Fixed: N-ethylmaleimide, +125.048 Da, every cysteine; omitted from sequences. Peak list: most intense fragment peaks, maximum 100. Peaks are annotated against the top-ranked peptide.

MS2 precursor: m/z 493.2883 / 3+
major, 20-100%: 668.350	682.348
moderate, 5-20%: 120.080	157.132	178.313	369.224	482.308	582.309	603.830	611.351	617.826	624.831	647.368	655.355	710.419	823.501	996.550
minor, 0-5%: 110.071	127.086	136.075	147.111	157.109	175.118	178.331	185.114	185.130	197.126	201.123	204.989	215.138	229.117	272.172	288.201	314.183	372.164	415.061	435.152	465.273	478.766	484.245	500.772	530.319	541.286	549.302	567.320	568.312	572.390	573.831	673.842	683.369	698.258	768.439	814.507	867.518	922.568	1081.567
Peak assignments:
175.118  y_1 +R
272.172  y_2 +P
369.224  y_3 +P
185.114  y_3²⁺
482.308  y_4 +I
611.351  y_5 +E
710.419  y_6 +V
823.501  y_7 +L
922.568  y_8 +V
530.319  y_9²⁺ +H
573.831  y_10²⁺ +S
647.368  y_11²⁺ +F
185.130  b_2 +LA
655.355  b_6
768.439  b_7 +L
996.550  b_9 +VE
157.109  y_1-H2O
314.183  b_3-H2O
157.132  a_2
372.164  int. FSH
110.071  imm H
120.080  imm F
Interpretation: LAFSHVLVEIPPR (prob. 0.99)
Elemental formula: C70H112N18O17; Calculated mass: 1476.8453 Da; Error: -1.5 ppm; Explained intensity: 34%; Bonds covered: 11 of 12; Order not fixed by the main ion series: L1-A2

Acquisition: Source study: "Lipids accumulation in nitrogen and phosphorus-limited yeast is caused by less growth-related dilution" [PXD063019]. Organisms in this study: Yarrowia lipolytica and Rhodotorula toruloides. Recorded for this sample: strain: IFO0880; material: cells; method: label-free data-dependent acquisition, Orbitrap Fusion Lumos. The sample was digested using trypsin. The peptide ions were fragmented by HCD.